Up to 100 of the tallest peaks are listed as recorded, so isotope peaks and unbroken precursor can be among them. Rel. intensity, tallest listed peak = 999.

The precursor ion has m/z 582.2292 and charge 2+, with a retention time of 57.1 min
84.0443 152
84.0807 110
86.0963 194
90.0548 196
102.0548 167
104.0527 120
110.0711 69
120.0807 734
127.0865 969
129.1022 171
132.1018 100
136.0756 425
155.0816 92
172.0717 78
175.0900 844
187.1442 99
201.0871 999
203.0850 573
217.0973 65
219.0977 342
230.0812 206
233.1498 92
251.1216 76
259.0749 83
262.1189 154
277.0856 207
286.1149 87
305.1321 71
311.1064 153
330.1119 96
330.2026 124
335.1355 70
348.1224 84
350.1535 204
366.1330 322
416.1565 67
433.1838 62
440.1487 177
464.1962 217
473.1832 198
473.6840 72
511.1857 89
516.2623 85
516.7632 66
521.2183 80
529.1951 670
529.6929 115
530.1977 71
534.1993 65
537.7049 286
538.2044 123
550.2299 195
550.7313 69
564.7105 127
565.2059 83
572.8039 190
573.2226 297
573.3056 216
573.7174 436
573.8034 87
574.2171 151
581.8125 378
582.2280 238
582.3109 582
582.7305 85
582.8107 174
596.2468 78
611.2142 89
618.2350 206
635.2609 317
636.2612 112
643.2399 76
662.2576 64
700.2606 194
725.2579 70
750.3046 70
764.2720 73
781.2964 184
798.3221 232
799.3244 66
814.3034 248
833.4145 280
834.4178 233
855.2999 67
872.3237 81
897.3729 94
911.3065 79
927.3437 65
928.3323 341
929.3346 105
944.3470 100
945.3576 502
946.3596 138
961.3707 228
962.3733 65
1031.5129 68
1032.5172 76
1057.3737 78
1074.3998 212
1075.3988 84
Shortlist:
  AMFNGNYM[Oxidation]EA	99%
Molecular formula: C49H70N12O17S2; Theoretical neutral mass: 1162.4423 Da; Intensity explained: 65%; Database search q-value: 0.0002; Protein match: Rho-related BTB domain-containing protein 3 (RHOBTB3, O94955); Residues: 447-456; Observed mass: 1162.444 Da
Annotated peaks: E-H2O immonium at 84.04, y1 at 90.05, E immonium at 102.05, M immonium at 104.05, F immonium at 120.08, Y immonium at 136.08, internal-NG at 172.07, a2 at 175.09, y2-H2O at 201.09, b2 at 203.09, y2 at 219.10, internal-M[Oxidation]E-H2O at 259.07, internal-FN at 262.12, internal-M[Oxidation]E at 277.09, internal-NGN at 286.11, internal-YM[Oxidation] at 311.11, internal-GNY at 335.14, y3-H2O at 348.12, b3 at 350.15, y3 at 366.13, internal-FNGN at 433.18, internal-YM[Oxidation]E at 440.15, b4 at 464.20, y4-H2O at 511.19, b5 at 521.22, y4 at 529.20, y4 13C at 530.20, precursor-CH4SO++ at 550.23, precursor-CH4SO++ 13C at 550.73, precursor-H2O++ at 573.22, precursor-NH3++ at 573.72, precursor-NH3++ 13C at 574.22, precursor++ at 582.23, precursor++ 13C at 582.73, b6-NH3 at 618.24, b6 at 635.26, y6-CH4SO at 636.26, y5 at 643.24, y6 at 700.26, y7-CH4SO at 750.30, b7-NH3 at 781.30, b7 at 798.32, b7 13C at 799.32, y7 at 814.30, y8-CH4SO at 897.37, b8-H2O at 927.34, b8-NH3 at 928.33, b8-NH3 13C at 929.33, y8-NH3 at 944.35, b8 at 945.36, b8 13C at 946.36, y8 at 961.37, y8 13C at 962.37, b9-NH3 at 1057.37, b9 at 1074.40, b9 13C at 1075.40

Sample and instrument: The sample was taken from Homo sapiens. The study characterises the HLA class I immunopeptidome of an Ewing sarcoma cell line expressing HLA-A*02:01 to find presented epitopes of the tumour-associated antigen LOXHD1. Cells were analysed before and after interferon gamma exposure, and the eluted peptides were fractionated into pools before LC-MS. Sample details: run type: fraction series; strain: SK-N-MC expressing HLA-A*02:01; material: cells; health: Ewing sarcoma; treatment: interferon gamma; dose: 100 IU/mL; time: 24 h; extract: HLA class I peptides (bb7.2 immunoprecipitation); fraction: 9. Digestion: none; peptides measured without protease treatment. Measured on Orbitrap Fusion (HCD).